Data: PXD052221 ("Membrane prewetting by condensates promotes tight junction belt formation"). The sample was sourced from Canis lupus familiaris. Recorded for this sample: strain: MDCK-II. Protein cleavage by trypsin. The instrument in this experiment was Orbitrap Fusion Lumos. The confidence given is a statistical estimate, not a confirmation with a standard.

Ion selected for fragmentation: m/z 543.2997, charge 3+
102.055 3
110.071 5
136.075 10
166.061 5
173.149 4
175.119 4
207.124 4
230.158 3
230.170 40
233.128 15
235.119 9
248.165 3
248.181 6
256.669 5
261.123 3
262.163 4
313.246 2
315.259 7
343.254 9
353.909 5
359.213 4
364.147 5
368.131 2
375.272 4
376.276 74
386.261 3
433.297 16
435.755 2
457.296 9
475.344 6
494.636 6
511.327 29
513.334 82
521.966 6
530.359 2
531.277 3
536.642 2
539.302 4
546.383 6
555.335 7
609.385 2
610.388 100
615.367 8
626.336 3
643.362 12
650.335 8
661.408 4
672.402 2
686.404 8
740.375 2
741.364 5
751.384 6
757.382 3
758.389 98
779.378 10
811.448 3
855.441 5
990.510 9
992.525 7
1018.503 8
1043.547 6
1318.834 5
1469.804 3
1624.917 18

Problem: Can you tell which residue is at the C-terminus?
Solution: K = lysine.

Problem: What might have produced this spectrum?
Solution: {"[+229.1629]-INGEDPYPHK[+229.1629]": 0.99}

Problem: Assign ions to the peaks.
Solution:
102.055	immonium E
110.071	immonium H
136.075	immonium Y
207.124	int PH-CO
230.170	whole tag
233.128	int PY-CO
235.119	int PH
261.123	int PY
315.259	a1+
343.254	b1+
376.276	y1+
435.755	y5++
457.296	b2+
513.334	y2+
610.388	y3+
615.367	a4+
626.336	b4-NH3+
643.362	b4+
740.375	b5-H2O+
741.364	b5-NH3+
758.389	b5+
855.441	b6+
990.510	a7+
1018.503	b7+